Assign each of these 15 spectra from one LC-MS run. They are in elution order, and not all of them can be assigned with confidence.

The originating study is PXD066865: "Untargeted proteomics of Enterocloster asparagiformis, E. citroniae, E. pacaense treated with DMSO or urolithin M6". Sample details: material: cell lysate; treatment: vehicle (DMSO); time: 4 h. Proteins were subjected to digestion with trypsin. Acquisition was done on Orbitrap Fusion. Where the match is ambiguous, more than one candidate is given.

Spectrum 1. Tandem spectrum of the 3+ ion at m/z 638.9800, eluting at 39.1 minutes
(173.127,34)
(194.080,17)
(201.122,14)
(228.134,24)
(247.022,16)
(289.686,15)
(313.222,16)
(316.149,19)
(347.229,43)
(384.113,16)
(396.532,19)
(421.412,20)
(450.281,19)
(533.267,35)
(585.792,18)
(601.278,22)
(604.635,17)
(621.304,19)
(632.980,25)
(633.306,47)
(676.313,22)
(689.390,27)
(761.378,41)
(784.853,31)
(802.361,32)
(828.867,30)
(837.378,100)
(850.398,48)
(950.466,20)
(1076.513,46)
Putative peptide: LKAHDEKNEC[+58.0055]GIGDTVK
Match probability: 0.90
Peak assignments: 173.127 internal TV-CO, 201.122 internal TV, 228.134 internal GIG, 313.222 b_3+, 316.149 internal DTV, 347.229 y_3+, 450.281 b_4+, 533.267 b_9++, 632.980 precursor-H2O+++, 633.306 precursor-NH3+++, 689.390 y_7+, 784.853 b_14++, 828.867 y_15-NH3++, 837.378 y_15++, 850.398 y_8+

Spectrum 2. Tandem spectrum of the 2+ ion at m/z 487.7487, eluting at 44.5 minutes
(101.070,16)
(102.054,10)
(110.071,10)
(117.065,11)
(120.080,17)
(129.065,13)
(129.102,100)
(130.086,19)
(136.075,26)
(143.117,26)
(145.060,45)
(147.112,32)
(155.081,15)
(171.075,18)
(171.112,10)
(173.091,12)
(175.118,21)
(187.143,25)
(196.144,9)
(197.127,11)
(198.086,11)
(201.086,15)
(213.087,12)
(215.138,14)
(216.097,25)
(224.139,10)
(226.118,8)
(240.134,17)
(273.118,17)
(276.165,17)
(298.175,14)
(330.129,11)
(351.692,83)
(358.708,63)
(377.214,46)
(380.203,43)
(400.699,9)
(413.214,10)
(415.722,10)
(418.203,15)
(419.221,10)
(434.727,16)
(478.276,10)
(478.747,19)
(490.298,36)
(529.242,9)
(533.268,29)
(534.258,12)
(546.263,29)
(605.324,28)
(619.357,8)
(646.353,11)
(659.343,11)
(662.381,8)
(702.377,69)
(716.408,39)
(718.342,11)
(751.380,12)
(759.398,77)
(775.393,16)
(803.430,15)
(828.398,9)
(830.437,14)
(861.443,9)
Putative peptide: SGAGPDLTTR
Match probability: 0.99
Peak assignments: 101.070 internal GA-CO, 117.065 a_2+, 129.065 internal GA, 145.060 b_2+, 155.081 internal GP, 175.118 y_1+, 187.143 internal LT-CO, 197.127 internal LT-H2O, 198.086 b_3-H2O+, 213.087 internal PD, 215.138 internal LT, 216.097 b_3+, 226.118 internal AGP, 273.118 b_4+, 276.165 y_2+, 351.692 y_6++, 377.214 y_3+, 380.203 y_7++, 415.722 y_8++, 478.747 precursor-H2O++, 490.298 y_4+, 605.324 y_5+, 702.377 y_6+, 759.398 y_7+, 830.437 y_8+

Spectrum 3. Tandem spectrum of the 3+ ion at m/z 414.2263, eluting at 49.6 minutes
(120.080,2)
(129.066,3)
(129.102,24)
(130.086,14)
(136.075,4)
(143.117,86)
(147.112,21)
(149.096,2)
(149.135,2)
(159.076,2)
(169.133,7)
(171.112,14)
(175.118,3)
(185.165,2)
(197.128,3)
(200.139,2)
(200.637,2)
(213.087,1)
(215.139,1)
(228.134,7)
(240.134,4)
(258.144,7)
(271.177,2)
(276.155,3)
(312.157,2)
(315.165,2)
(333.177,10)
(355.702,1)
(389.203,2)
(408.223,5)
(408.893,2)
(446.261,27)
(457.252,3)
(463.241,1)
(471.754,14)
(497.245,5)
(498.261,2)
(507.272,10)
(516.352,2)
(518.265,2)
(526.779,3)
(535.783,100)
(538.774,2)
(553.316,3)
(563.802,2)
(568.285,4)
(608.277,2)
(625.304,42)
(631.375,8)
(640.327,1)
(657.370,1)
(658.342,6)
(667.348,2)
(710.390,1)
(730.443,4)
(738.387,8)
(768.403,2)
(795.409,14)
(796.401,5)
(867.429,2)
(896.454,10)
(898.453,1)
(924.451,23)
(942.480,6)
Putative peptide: GLGAGARPDIGEK
Match probability: 0.99
Peak assignments: 129.066 internal GA, 129.102 y_1-H2O+, 130.086 y_1-NH3+, 143.117 a_2+, 147.112 y_1+, 171.112 b_2+, 200.139 a_3+, 213.087 internal PD, 228.134 b_3+, 258.144 y_2-H2O+, 276.155 y_2+, 315.165 y_3-H2O+, 333.177 y_3+, 389.203 b_9-H2O++, 408.223 precursor-H2O+++, 446.261 y_4+, 463.241 y_9-NH3++, 471.754 y_9++, 507.272 y_10++, 526.779 y_11-H2O++, 535.783 y_11++, 538.774 b_12-H2O++, 640.327 y_6-H2O+, 658.342 y_6+, 795.409 b_9+

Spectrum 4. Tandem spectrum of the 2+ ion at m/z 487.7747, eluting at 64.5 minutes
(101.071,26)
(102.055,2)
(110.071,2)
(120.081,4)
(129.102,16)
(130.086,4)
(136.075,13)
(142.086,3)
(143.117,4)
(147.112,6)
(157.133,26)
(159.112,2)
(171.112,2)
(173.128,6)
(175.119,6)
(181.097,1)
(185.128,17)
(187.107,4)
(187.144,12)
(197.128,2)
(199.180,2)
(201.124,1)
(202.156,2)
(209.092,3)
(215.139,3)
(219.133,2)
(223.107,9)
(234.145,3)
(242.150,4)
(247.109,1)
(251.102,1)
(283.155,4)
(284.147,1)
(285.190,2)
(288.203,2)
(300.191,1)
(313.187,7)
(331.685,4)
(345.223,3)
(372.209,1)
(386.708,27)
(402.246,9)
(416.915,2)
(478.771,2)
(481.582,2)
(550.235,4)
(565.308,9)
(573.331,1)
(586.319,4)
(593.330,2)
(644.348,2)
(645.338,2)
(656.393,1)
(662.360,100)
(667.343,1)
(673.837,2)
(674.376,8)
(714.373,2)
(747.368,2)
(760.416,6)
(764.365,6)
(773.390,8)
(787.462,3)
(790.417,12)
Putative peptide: ALQPYGGIR
Match probability: 0.99
Peak assignments: 101.071 immonium Q, 136.075 immonium Y, 143.117 internal GI-CO, 157.133 a_2+, 171.112 internal GI, 175.119 y_1+, 185.128 b_2+, 242.150 internal LQ, 283.155 y_5++, 285.190 a_3+, 288.203 y_2+, 313.187 b_3+, 331.685 y_6++, 345.223 y_3+, 402.246 y_4+, 478.771 precursor-H2O++, 565.308 y_5+, 645.338 y_6-NH3+, 662.360 y_6+, 773.390 y_7-NH3+, 790.417 y_7+

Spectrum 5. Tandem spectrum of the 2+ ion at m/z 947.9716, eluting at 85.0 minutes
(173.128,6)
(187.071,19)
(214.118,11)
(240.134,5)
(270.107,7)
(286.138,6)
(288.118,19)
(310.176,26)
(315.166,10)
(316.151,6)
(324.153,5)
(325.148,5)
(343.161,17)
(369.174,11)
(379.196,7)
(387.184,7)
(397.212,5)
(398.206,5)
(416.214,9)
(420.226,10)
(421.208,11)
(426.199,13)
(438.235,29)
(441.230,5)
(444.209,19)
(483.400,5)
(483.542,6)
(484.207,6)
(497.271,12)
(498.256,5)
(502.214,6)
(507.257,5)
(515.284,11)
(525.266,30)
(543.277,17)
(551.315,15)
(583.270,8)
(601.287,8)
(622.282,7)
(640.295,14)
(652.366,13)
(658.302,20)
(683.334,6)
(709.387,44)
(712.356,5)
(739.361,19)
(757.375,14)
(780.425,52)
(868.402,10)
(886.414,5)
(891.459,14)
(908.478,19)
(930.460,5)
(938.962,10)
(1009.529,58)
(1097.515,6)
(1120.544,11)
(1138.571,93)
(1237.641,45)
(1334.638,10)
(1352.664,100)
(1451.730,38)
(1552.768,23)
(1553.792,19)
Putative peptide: GVGETVDVETQAGTIQYK
Match probability: 0.99
Peak assignments: 187.071 internal GE, 214.118 b_3+, 270.107 internal GET-H2O, 286.138 internal VGE, 288.118 internal GET, 310.176 y_2+, 315.166 a_4+, 316.151 internal TVD, 325.148 b_4-H2O+, 343.161 b_4+, 387.184 internal VGET, 416.214 a_5+, 420.226 y_3-H2O+, 421.208 y_3-NH3+, 426.199 b_5-H2O+, 438.235 y_3+, 444.209 b_5+, 515.284 a_6+, 525.266 b_6-H2O+, 543.277 b_6+, 551.315 y_4+, 640.295 b_7-H2O+, 652.366 y_5+, 658.302 b_7+, 709.387 y_6+, 739.361 b_8-H2O+, 757.375 b_8+, 780.425 y_7+, 868.402 b_9-H2O+, 886.414 b_9+, 891.459 y_8-NH3+, 908.478 y_8+, 938.962 precursor-H2O++, 1009.529 y_9+, 1097.515 b_11-H2O+, 1138.571 y_10+, 1237.641 y_11+, 1352.664 y_12+, 1451.730 y_13+

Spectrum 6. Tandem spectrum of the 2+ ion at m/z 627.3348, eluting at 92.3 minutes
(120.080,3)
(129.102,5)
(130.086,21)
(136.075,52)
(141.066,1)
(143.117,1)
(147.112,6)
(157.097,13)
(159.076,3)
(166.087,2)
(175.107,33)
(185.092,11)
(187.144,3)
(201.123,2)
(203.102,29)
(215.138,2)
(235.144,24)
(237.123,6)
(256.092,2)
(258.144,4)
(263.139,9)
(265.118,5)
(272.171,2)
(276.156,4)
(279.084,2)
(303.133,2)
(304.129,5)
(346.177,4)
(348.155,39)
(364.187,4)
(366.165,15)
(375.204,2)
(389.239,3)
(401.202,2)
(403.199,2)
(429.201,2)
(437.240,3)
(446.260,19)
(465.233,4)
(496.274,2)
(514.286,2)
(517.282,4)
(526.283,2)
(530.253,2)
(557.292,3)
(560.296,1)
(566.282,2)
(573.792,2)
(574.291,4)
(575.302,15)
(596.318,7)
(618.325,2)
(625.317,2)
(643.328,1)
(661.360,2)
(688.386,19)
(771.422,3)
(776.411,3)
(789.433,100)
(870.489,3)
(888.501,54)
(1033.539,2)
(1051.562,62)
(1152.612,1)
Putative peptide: TTYVTLEGLEK
Match probability: 0.99
Peak assignments: 129.102 y_1-H2O+, 130.086 y_1-NH3+, 136.075 immonium Y, 147.112 y_1+, 175.107 a_2+, 185.092 b_2-H2O+, 187.144 internal TL-CO, 201.123 internal VT, 203.102 b_2+, 215.138 internal TL, 235.144 internal YV-CO, 237.123 internal TY-CO, 258.144 y_2-H2O+, 263.139 internal YV, 265.118 internal TY, 276.156 y_2+, 346.177 internal TYV-H2O, 348.155 b_3-H2O+, 364.187 internal TYV, 366.165 b_3+, 389.239 y_3+, 401.202 internal TLEG, 437.240 a_4+, 446.260 y_4+, 465.233 b_4+, 517.282 y_9-H2O++, 526.283 y_9++, 557.292 y_5-H2O+, 566.282 b_5+, 575.302 y_5+, 618.325 precursor-H2O++, 661.360 b_6-H2O+, 688.386 y_6+, 771.422 y_7-H2O+, 789.433 y_7+, 870.489 y_8-H2O+, 888.501 y_8+, 1051.562 y_9+, 1152.612 y_10+

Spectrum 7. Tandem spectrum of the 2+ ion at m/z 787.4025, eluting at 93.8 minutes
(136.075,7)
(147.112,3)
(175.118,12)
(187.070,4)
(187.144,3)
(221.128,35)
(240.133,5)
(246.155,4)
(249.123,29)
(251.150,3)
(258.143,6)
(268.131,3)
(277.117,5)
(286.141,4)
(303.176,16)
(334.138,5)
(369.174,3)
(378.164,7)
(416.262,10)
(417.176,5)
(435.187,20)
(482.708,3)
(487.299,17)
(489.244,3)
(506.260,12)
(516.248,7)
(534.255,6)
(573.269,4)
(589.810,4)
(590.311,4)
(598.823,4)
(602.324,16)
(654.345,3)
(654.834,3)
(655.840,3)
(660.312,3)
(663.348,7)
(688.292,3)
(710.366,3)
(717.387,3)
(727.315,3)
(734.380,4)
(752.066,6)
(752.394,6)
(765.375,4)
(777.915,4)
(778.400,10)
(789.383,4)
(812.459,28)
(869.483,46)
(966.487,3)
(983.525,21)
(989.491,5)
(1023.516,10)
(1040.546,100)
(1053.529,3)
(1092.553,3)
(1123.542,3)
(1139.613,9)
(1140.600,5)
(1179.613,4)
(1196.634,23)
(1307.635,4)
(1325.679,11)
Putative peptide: TFEGVGNGPIDAIQR
Match probability: 0.99
Peak assignments: 175.118 y_1+, 187.070 internal EG, 221.128 a_2+, 249.123 b_2+, 268.131 internal EGV-H2O, 277.117 internal FE, 286.141 internal EGV, 303.176 y_2+, 334.138 internal FEG, 378.164 b_3+, 416.262 y_3+, 417.176 b_4-H2O+, 435.187 b_4+, 487.299 y_4+, 506.260 a_5+, 516.248 b_5-H2O+, 534.255 b_5+, 573.269 b_6-H2O+, 589.810 y_12-H2O++, 590.311 y_12-NH3++, 598.823 y_12++, 602.324 y_5+, 654.834 y_13-NH3++, 663.348 y_13++, 688.292 b_7-NH3+, 778.400 precursor-H2O++, 812.459 y_7+, 869.483 y_8+, 983.525 y_9+, 1023.516 y_10-NH3+, 1040.546 y_10+, 1139.613 y_11+, 1179.613 y_12-NH3+, 1196.634 y_12+, 1325.679 y_13+

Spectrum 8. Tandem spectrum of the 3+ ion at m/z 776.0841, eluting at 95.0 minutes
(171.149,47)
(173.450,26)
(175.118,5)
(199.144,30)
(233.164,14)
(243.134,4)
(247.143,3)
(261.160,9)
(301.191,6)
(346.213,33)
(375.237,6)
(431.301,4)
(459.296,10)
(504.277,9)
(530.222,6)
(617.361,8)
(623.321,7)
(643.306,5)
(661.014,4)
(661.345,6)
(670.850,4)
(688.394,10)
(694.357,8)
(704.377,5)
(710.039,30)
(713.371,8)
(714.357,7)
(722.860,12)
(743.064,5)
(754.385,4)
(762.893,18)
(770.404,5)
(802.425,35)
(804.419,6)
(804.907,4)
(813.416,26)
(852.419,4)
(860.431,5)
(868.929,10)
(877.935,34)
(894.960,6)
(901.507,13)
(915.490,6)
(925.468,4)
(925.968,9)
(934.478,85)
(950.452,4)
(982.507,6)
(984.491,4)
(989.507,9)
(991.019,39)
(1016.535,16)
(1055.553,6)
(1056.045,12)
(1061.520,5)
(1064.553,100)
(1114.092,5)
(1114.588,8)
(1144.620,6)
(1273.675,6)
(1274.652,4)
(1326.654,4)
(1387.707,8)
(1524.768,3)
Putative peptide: VVFIIETHNEKDVNALETVR
Match probability: 0.99
Peak assignments: 171.149 a_2+, 175.118 y_1+, 199.144 b_2+, 233.164 internal FI-CO, 243.134 internal IE, 247.143 internal VF, 261.160 internal FI, 346.213 b_3+, 375.237 y_3+, 431.301 a_4+, 459.296 b_4+, 504.277 y_4+, 617.361 y_5+, 661.014 y_17+++, 661.345 y_17+++ isotope, 688.394 y_6+, 694.357 y_12++, 710.039 y_18+++, 713.371 b_12++, 743.064 y_19+++, 754.385 b_13-NH3++, 770.404 precursor-NH3+++, 804.419 y_14-H2O++, 804.907 y_14-NH3++, 813.416 y_14++, 868.929 y_15-H2O++, 877.935 y_15++, 901.507 y_8+, 925.468 y_16-H2O++, 925.968 y_16-NH3++, 934.478 y_16++, 982.507 y_17-NH3++, 991.019 y_17++, 1016.535 y_9+, 1055.553 y_18-H2O++, 1056.045 y_18-NH3++, 1064.553 y_18++, 1114.092 y_19++, 1114.588 y_19++ isotope, 1144.620 y_10+, 1273.675 y_11+, 1387.707 y_12+, 1524.768 y_13+

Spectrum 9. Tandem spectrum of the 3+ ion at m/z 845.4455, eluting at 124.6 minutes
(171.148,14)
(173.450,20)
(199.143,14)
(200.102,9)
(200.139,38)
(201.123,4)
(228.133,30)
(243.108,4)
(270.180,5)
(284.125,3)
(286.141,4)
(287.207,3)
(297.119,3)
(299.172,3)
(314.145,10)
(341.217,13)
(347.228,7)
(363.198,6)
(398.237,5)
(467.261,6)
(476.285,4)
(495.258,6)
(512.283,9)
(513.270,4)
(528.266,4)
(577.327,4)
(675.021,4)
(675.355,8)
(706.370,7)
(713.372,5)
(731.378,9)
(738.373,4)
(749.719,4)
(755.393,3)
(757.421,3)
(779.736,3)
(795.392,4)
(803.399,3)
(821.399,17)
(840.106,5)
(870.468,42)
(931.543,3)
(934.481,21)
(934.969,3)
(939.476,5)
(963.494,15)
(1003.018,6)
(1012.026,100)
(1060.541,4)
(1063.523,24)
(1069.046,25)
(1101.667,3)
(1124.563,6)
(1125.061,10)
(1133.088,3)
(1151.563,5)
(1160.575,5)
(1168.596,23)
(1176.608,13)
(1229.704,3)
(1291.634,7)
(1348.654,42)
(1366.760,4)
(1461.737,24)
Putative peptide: VVAQNPGEPEFHQAVKEVLDSLK
Match probability: 0.99
Peak assignments: 171.148 a_2+, 199.143 b_2+, 200.102 internal AQ, 201.123 internal SL, 243.108 internal QN, 270.180 b_3+, 284.125 internal PGE, 299.172 internal VAQ, 314.145 internal AQN, 347.228 y_3+, 398.237 b_4+, 495.258 b_5-NH3+, 512.283 b_5+, 757.421 y_13++, 795.392 b_8+, 870.468 y_15++, 931.543 y_8+, 963.494 y_17++, 1003.018 y_18-H2O++, 1012.026 y_18++, 1060.541 y_19-NH3++, 1069.046 y_19++, 1124.563 y_20-NH3++, 1125.061 y_20-NH3++ isotope, 1133.088 y_20++, 1168.596 y_21++, 1229.704 y_11+, 1366.760 y_12+

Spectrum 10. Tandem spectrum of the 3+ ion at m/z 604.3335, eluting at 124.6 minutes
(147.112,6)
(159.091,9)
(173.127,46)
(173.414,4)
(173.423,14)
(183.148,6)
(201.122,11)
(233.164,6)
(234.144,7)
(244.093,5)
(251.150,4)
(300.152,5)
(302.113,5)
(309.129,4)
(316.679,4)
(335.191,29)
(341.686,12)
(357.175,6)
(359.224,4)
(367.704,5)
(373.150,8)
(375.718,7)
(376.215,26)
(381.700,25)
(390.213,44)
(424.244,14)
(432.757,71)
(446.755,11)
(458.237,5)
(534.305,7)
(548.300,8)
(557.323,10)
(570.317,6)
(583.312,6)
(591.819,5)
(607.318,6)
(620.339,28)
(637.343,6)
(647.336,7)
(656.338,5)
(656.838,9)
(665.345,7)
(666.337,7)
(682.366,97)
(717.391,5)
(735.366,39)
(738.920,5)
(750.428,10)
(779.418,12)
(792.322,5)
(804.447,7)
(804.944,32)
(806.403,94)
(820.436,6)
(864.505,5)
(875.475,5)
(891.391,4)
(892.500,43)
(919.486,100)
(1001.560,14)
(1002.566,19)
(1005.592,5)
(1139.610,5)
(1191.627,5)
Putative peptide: FLLHGNPLLADWVTSK
Match probability: 0.99
Peak assignments: 147.112 y_1+, 159.091 immonium W, 173.127 internal VT-CO, 201.122 internal VT, 233.164 a_2+, 234.144 y_2+, 251.150 internal LH, 300.152 internal LAD, 302.113 internal DW, 309.129 internal HGN, 335.191 y_3+, 341.686 b_6++, 373.150 internal ADW, 381.700 b_7-NH3++, 390.213 b_7++, 446.755 b_8++, 620.339 y_5+, 665.345 b_6-NH3+, 682.366 b_6+, 735.366 y_6+, 779.418 b_7+, 806.403 y_7+, 864.505 a_8+, 875.475 b_8-NH3+, 892.500 b_8+, 919.486 y_8+, 1005.592 b_9+

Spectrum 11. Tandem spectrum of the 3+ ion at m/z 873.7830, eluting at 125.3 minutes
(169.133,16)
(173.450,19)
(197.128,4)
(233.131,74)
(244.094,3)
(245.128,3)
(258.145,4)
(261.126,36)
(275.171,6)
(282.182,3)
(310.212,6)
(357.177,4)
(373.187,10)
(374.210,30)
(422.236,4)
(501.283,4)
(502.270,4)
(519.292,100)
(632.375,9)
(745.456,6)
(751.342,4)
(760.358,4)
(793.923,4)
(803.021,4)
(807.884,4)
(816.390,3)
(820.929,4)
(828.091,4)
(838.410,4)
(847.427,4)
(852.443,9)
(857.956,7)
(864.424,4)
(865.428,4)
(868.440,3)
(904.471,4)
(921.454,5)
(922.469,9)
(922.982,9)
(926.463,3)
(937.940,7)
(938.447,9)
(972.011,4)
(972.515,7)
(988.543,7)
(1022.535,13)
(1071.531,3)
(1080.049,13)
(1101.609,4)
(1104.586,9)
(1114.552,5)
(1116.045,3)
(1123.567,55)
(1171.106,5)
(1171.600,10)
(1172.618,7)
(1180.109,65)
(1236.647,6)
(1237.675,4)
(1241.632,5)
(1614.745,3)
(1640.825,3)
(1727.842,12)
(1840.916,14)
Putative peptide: M[Oxidation]ILSDTVEQREEALNELIPFQK
Match probability: 0.99
Peak assignments: 197.128 b_2-CH4SO+, 233.131 a_2+, 244.094 internal NE, 245.128 internal PF, 258.145 y_2-NH3+, 261.126 b_2+, 275.171 y_2+, 310.212 b_3-CH4SO+, 357.177 internal VEQ, 373.187 internal PFQ, 374.210 b_3+, 422.236 y_3+, 501.283 y_4-H2O+, 502.270 y_4-NH3+, 519.292 y_4+, 632.375 y_5+, 745.456 y_6+, 751.342 b_13-NH3++, 793.923 y_13++, 807.884 b_14-NH3++, 816.390 b_14++, 852.443 precursor-CH4SO+++, 857.956 y_14++, 864.424 b_15-H2O++, 922.469 y_15++, 937.940 b_16++, 938.447 b_16++ isotope, 972.011 y_16++, 972.515 y_16++ isotope, 988.543 y_8+, 1022.535 y_17++, 1071.531 y_18-NH3++, 1080.049 y_18++, 1114.552 y_19-H2O++, 1123.567 y_19++, 1171.106 y_20-H2O++, 1171.600 y_20-H2O++ isotope, 1180.109 y_20++, 1236.647 y_21++, 1614.745 b_14-NH3+

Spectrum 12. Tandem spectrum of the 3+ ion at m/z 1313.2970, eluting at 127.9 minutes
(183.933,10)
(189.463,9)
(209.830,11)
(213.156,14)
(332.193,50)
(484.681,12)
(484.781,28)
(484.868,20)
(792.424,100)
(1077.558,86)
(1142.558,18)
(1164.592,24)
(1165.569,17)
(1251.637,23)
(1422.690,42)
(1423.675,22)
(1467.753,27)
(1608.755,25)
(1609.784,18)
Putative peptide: LITQLFGDRM[+15.9949]YIANATGC[+58.0055]SSIWGNSSPSTPYTVNAK
Match probability: 0.60
Could also be: something unlisted - 0.40
Peak assignments: 332.193 y_3+, 792.424 y_7+, 1077.558 y_10+, 1164.592 y_11+, 1165.569 b_21++, 1251.637 y_12+, 1422.690 y_14+, 1467.753 b_12+, 1608.755 y_15+

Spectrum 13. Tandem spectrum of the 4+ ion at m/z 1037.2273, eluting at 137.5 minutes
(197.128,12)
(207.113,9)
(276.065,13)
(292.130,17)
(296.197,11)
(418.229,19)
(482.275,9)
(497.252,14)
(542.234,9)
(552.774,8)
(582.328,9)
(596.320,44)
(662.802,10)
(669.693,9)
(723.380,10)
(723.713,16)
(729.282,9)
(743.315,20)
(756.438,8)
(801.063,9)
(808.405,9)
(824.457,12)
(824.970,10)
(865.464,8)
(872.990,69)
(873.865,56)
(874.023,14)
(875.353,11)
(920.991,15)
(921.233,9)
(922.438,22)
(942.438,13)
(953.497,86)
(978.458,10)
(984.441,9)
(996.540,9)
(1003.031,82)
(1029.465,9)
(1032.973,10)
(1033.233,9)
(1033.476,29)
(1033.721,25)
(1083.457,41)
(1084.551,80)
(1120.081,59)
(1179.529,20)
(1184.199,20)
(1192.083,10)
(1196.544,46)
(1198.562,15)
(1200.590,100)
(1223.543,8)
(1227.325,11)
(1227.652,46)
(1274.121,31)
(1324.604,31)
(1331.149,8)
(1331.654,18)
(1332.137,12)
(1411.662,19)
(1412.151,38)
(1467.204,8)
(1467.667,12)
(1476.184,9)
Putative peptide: PVVWNPDNC[+58.0055]IQC[+58.0055]NFC[+58.0055]AYVC[+58.0055]PHAVIRPAVLSADEAAK
Match probability: 0.45
Could also be: VPVWNPDNC[+58.0055]IQC[+58.0055]NFC[+58.0055]AYVC[+58.0055]PHAVIRPAVLSADEAAK - 0.30; something unlisted - 0.25
These differ by one swap of neighbours.
Peak assignments, assuming the first: 197.128 b_2+, 276.065 internal NC[+58.0055], 296.197 b_3+, 418.229 y_4+, 482.275 b_4+, 497.252 internal VWNP, 582.328 y_17+++, 596.320 b_5+, 723.380 y_20+++, 723.713 y_20+++ isotope, 808.405 b_7+, 824.457 y_16++, 872.990 y_17++, 922.438 b_8+, 953.497 y_18++, 1003.031 y_19++, 1032.973 precursor-NH3++++, 1083.457 b_9+, 1084.551 y_20++, 1120.081 y_21++, 1179.529 b_10-NH3+, 1184.199 y_31+++, 1192.083 y_22-NH3++, 1196.544 b_10+, 1200.590 y_22++, 1274.121 y_23++, 1324.604 b_11+, 1331.149 y_24++, 1331.654 y_24++ isotope, 1411.662 y_25++

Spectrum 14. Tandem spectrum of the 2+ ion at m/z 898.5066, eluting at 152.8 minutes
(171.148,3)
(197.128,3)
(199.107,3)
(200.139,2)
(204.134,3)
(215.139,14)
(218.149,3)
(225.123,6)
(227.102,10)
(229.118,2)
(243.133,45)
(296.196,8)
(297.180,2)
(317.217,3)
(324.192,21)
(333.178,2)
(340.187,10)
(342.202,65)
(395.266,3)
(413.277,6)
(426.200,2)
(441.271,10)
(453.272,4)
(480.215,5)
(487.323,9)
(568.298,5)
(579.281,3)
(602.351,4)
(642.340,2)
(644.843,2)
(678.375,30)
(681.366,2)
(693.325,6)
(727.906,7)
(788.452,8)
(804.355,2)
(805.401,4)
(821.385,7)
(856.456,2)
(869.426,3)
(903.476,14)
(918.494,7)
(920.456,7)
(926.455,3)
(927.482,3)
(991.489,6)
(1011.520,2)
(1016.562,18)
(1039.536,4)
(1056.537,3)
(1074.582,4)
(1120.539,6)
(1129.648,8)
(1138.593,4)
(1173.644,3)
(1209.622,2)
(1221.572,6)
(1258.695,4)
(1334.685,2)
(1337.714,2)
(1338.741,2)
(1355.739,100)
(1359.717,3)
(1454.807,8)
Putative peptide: ELVVPEIIDSVDGLVAK
Match probability: 0.99
Peak assignments: 197.128 internal VP, 199.107 internal PE-CO, 200.139 y_2-H2O+, 215.139 a_2+, 218.149 y_2+, 225.123 b_2-H2O+, 227.102 internal PE, 229.118 internal ID, 243.133 b_2+, 296.196 internal VVP, 317.217 y_3+, 324.192 b_3-H2O+, 340.187 internal PEI, 342.202 b_3+, 413.277 y_4-NH3+, 441.271 b_4+, 453.272 internal PEII, 487.323 y_5+, 568.298 internal PEIID, 602.351 y_6+, 678.375 y_13++, 727.906 y_14++, 788.452 y_8+, 903.476 y_9+, 1016.562 y_10+, 1129.648 y_11+, 1258.695 y_12+, 1355.739 y_13+, 1454.807 y_14+

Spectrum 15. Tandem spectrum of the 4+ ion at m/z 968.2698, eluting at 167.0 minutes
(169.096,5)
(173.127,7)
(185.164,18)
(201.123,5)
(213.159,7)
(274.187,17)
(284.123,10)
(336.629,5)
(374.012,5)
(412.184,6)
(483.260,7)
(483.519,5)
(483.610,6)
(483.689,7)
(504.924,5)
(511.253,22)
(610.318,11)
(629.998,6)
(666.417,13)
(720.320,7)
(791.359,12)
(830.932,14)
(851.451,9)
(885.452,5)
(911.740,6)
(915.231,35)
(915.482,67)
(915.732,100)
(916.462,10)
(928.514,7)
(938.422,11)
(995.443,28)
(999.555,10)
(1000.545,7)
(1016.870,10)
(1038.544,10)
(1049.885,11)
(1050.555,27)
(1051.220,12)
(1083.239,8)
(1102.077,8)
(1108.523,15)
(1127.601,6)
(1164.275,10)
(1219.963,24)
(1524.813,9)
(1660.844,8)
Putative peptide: LVPADQVVGALYELTVKENAVPVKDLLGFASEDDVR
Match probability: 0.90
Peak assignments: 185.164 a_2+, 213.159 b_2+, 274.187 y_2+, 284.123 internal PAD, 412.184 internal PADQ, 511.253 internal PADQV, 610.318 internal PADQVV, 666.417 internal PVKDLL, 720.320 y_6+, 791.359 y_7+, 830.932 y_15++, 915.231 y_34++++, 915.482 y_34++++ isotope, 915.732 y_34++++ 2nd isotope, 938.422 y_8+, 995.443 y_9+, 1016.870 y_28+++, 1049.885 y_29+++, 1108.523 y_10+, 1219.963 y_34+++, 1524.813 y_28++, 1660.844 y_15+